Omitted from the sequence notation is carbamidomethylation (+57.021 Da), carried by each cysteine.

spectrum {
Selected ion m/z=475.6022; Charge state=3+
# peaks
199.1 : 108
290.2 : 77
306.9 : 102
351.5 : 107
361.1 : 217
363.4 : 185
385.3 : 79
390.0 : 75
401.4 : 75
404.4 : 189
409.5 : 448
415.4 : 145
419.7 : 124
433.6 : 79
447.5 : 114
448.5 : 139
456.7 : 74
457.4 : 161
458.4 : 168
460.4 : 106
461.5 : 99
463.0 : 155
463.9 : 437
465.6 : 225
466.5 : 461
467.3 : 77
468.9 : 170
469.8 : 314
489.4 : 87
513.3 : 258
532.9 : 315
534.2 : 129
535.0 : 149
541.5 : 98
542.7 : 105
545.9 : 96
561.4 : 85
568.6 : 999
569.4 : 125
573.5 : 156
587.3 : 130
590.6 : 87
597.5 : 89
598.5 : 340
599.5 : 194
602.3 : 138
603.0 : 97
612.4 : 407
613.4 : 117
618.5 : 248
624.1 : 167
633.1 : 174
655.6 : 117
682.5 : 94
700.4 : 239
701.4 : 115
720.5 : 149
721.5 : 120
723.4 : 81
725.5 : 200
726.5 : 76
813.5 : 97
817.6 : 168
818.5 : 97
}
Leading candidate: CEALLLLVQTHK (prob. 99%)
Mods: only the fixed ones; Molecular formula: C63H109N17O18S; Calculated monoisotopic mass: 1423.7857 Da; Precursor error: -0.7 ppm; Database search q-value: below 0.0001; Source protein: Uncharacterized protein (CGI_10013526, K1QUG8)
Peak identities:
- b2, 290.2
- y5²⁺, 306.9
- b3, 361.1
- y6²⁺, 363.4
- y3, 385.3
- b8²⁺, 456.7
- precursor-H2O³⁺, 469.8
- y4, 513.3
- y9²⁺, 532.9
- y10²⁺, 568.6
- b5, 587.3
- y5, 612.4
- y5 iso1, 613.4
- y11²⁺, 633.1
- b6, 700.4
- b6 iso1, 701.4
- y6, 725.5
- y6 iso1, 726.5
- b7, 813.5

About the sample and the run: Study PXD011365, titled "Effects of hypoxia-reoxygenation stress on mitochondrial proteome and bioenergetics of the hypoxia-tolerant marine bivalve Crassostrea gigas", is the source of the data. The origin of the sample is Magallana gigas. Sample details: material: gill mitochondria; extract: phosphoprotein-enriched mitochondrial proteins. The proteins had been digested by trypsin. Fragment masses are of low resolution, good to about 0.5 m/z.